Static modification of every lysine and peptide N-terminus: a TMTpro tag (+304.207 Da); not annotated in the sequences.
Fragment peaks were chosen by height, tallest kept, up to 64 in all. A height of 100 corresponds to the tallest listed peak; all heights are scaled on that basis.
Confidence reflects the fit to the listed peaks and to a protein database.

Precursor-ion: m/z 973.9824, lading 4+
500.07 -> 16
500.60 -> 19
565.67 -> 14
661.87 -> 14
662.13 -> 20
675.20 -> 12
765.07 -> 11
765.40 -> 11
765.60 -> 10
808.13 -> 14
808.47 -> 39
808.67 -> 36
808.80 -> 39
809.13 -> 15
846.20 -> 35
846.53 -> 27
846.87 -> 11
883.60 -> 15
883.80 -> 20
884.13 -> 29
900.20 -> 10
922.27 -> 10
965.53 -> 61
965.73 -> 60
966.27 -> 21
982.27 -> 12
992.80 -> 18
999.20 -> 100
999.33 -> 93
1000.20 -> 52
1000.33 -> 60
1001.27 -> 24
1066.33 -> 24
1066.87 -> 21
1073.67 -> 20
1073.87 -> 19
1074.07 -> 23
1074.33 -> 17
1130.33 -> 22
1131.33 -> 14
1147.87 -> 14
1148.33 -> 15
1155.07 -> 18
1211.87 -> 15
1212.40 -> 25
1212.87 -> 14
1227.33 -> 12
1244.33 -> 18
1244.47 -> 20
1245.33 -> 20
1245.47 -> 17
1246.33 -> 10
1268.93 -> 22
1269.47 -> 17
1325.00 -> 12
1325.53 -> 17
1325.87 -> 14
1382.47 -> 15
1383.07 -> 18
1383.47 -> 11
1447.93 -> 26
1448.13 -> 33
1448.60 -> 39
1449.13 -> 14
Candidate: ADN[+0.9840]NFNKEQQNAFYEILNMPNLNEEQR [unlikely]; alternatively ADNNFN[+0.9840]KEQQNAFYEILNMPNLNEEQR [unlikely]; alternatively ADNN[+0.9840]FNKEQQNAFYEILNMPNLNEEQR [unlikely]; alternatively ADNNFNKEQ[+0.9840]QNAFYEILNMPNLNEEQR [unlikely]
The fragments leave the site open.
Observed mass: 3891.900 Da
Fragment annotation under the best match:
500.07 -> 16 "y8++"
500.60 -> 19 "unassigned"
565.67 -> 14 "y9++"
661.87 -> 14 "unassigned"
662.13 -> 20 "unassigned"
675.20 -> 12 "y5"
765.07 -> 11 "unassigned"
765.40 -> 11 "unassigned"
765.60 -> 10 "unassigned"
808.13 -> 14 "unassigned"
808.47 -> 39 "unassigned"
808.67 -> 36 "unassigned"
808.80 -> 39 "unassigned"
809.13 -> 15 "unassigned"
846.20 -> 35 "unassigned"
846.53 -> 27 "unassigned"
846.87 -> 11 "unassigned"
883.60 -> 15 "unassigned"
883.80 -> 20 "unassigned"
884.13 -> 29 "unassigned"
900.20 -> 10 "unassigned"
922.27 -> 10 "unassigned"
965.53 -> 61 "unassigned"
965.73 -> 60 "unassigned"
966.27 -> 21 "unassigned"
982.27 -> 12 "unassigned"
992.80 -> 18 "unassigned"
999.20 -> 100 "y8"
999.33 -> 93 "unassigned"
1000.20 -> 52 "unassigned"
1000.33 -> 60 "unassigned"
1001.27 -> 24 "unassigned"
1066.33 -> 24 "b13++"
1066.87 -> 21 "unassigned"
1073.67 -> 20 "unassigned"
1073.87 -> 19 "unassigned"
1074.07 -> 23 "unassigned"
1074.33 -> 17 "unassigned"
1130.33 -> 22 "y9"
1131.33 -> 14 "y9 13C"
1147.87 -> 14 "b14++"
1148.33 -> 15 "unassigned"
1155.07 -> 18 "unassigned"
1211.87 -> 15 "unassigned"
1212.40 -> 25 "b15++"
1212.87 -> 14 "unassigned"
1227.33 -> 12 "unassigned"
1244.33 -> 18 "unassigned"
1244.47 -> 20 "y10"
1245.33 -> 20 "y10 13C"
1245.47 -> 17 "unassigned"
1246.33 -> 10 "unassigned"
1268.93 -> 22 "b16++"
1269.47 -> 17 "unassigned"
1325.00 -> 12 "unassigned"
1325.53 -> 17 "b17++"
1325.87 -> 14 "unassigned"
1382.47 -> 15 "b18++"
1383.07 -> 18 "unassigned"
1383.47 -> 11 "unassigned"
1447.93 -> 26 "unassigned"
1448.13 -> 33 "b19++"
1448.60 -> 39 "unassigned"
1449.13 -> 14 "unassigned"

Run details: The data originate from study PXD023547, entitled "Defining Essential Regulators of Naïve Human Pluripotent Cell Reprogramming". Source species: Homo sapiens. Recorded for this sample: material: pluripotent stem cell chromatin; extract: anti-PCGF3+5 chromatin immunoprecipitation (RIME). enzyme=trypsin. Fragmentation: CID; instrument: Orbitrap Fusion Lumos. The fragment scans are low resolution (about ±0.5 m/z).